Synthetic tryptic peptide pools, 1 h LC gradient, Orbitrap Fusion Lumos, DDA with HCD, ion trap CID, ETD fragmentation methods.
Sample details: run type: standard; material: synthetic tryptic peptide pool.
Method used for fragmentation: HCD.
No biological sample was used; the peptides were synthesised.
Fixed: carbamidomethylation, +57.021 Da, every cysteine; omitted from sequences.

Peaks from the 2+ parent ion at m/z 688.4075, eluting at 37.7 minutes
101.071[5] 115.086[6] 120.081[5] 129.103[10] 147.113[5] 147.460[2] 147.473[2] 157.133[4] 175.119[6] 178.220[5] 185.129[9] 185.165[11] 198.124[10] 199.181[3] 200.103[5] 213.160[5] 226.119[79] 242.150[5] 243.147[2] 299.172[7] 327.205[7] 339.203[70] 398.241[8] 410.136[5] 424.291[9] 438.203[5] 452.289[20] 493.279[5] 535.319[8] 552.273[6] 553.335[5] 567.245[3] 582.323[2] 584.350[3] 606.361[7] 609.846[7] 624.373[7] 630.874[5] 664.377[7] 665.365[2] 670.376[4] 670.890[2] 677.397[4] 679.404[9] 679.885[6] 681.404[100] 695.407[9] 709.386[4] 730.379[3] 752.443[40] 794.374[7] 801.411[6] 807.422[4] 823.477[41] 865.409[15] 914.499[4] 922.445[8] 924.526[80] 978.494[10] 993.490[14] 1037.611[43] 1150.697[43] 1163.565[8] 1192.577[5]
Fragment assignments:
  175.119 y1 +R
  584.350 y5
  681.404 y6 +P
  752.443 y7 +A
  823.477 y8 +A
  924.526 y9 +T
  1037.611 y10 +L
  1150.697 y11 +L
  226.119 b2 +PQ
  339.203 b3 +L
  452.289 b4 +L
  553.335 b5 +T
  624.373 b6 +A
  695.407 b7 +A
  664.377 y6-NH3
  630.874 y12-H2O^2
  535.319 b5-H2O
  606.361 b6-H2O
  677.397 b7-H2O
  198.124 a2
  424.291 a4
  679.404 precursor-H2O^2
  200.103 internal QA
  242.150 internal QL
  101.071 imm. Q
Possible sequences:
- PQLLTAAPPLQAR: secure, 99%
Modified residues: none; Molecular formula: C62H106N18O17; Calculated mass: 1374.7983 Da; Precursor mass error: +1.5 ppm; Bond coverage: 8 of 12; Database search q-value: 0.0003